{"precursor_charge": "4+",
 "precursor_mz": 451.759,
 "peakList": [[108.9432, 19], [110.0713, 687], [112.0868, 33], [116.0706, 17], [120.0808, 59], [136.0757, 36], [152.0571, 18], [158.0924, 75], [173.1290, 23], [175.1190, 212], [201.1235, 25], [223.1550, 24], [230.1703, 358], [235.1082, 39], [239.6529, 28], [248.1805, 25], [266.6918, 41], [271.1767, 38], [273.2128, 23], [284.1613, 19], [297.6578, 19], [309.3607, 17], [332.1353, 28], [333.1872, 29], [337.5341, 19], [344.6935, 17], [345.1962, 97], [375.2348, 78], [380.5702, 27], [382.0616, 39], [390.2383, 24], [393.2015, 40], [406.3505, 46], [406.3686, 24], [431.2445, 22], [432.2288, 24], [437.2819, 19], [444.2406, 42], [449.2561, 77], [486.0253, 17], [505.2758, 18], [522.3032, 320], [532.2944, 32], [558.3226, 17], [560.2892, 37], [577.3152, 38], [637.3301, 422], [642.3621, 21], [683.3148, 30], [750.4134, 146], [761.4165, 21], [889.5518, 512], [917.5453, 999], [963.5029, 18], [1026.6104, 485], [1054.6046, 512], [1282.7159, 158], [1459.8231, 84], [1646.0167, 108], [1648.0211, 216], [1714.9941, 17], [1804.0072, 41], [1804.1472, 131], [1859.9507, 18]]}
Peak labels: 110.07 (Imm-H), 112.09 (Imm-R-NH3), 120.08 (Imm-F), 158.09 (y1-NH3), 173.13 (SL-CO internal), 175.12 (y1), 201.12 (SL internal), 230.17 (intact tag), 235.11 (FS internal), 271.18 (y2-NH3), 345.20 (b1), 375.23 (y3), 432.23 (b2), 444.24 (y7++), 505.28 (y4-NH3), 522.30 (y4), 532.29 (a3), 560.29 (b3), 637.33 (y5), 750.41 (y6), 889.55 (a4), 917.55 (b4), 1026.61 (a5), 1054.60 (b5), 1282.72 (b7), 1459.82 (y10), 1804.01 (p)
Assignment: (+229.16)-DSQK(+229.16)HIDFSLR (99%)
Mods: a TMT 6/10/11-plex tag on the N-terminus and a TMT 6/10/11-plex tag on K4
Calculated monoisotopic mass: 1803.0045 Da
Matched intensity: 80%
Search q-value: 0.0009
Source protein: Small ribosomal subunit protein uS4 (RPS9, P46781)
Taxon: Homo sapiens
Neutral mass: 1803.007 Da

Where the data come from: Sample organism: Homo sapiens. Sample conditions: material: esophageal biopsy; multiplexed: Barrett's esophagus, paired adjacent normal and non-Barrett's control biopsies. Proteins were subjected to digestion with trypsin. MS used: Q Exactive HF-X. Fragments with a clear isotope pattern were recalculated as singly charged ions.